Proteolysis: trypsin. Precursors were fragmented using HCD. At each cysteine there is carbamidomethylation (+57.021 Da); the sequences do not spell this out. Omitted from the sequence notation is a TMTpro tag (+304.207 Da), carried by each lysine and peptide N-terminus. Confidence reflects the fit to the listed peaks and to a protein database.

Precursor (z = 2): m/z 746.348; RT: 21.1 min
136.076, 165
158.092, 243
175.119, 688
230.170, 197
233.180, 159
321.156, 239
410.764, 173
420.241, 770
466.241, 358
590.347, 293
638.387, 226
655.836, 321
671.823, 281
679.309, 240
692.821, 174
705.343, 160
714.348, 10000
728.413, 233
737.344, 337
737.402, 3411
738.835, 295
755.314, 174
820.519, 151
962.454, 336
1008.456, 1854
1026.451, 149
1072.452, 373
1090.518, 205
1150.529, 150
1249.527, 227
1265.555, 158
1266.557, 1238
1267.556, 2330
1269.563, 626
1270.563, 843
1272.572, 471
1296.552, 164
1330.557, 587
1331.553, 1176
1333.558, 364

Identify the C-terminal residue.
R (arginine).

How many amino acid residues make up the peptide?
Peptide length = 9 residues.

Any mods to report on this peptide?
Affirmative: oxidation on M4.

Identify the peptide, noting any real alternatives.
DGLM[+15.9949]CEQYR (almost certain, 99%)

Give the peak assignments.
136.076 immonium Y; 158.092 y1-NH3; 175.119 y1; 321.156 y2-NH3; 420.241 b1; 466.241 y3; 590.347 b3; 714.348 parent-CH4SO++; 737.344 parent-H2O++; 755.314 y5; 962.454 b6-CH4SO; 1008.456 y8-CH4SO; 1026.451 b6; 1072.452 y8; 1090.518 b7-CH4SO

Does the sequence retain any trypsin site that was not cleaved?
No, none.